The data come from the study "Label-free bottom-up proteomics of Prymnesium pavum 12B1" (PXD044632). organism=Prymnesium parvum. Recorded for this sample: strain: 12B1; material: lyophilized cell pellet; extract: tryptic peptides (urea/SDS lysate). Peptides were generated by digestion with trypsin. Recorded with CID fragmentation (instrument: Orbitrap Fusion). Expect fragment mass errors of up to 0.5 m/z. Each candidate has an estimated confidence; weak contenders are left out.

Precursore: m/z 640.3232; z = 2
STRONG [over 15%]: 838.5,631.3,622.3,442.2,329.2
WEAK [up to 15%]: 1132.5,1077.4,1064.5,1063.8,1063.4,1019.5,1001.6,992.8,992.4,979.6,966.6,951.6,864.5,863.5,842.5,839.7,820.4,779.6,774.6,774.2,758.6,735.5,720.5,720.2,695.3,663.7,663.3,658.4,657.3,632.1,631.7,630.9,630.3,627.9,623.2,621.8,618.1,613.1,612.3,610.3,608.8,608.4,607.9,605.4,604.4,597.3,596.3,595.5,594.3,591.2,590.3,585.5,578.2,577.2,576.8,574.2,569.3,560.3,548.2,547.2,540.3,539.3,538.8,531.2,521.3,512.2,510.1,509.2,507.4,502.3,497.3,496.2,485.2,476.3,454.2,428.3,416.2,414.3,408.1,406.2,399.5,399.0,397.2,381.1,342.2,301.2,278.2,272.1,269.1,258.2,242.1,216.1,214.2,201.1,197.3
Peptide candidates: {"AEQLPVGM[+15.9949]HPGK": "98%"}
Modifications: oxidation on M8
Formula: C55H90N16O17S
Precursor mass error: -5.6 ppm
Matched intensity: 42%
Backbone bonds with an ion: 6 of 11
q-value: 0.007
From protein: Uncharacterized protein (AB1Y20_002362, A0AB34JAW7)
Neutral mass: 1278.632 Da
Stretches of unproven order: A1-E2, V6-M8, P10-K12
Interpreted peaks: b2 201.1, y3 or a3 301.2, b3 329.2, a4 414.3, b4 442.2, b5-H2O 521.3, b5 539.3, p-H2O++ 631.3, y8 838.5, b8 842.5, y9 951.6, b9 979.6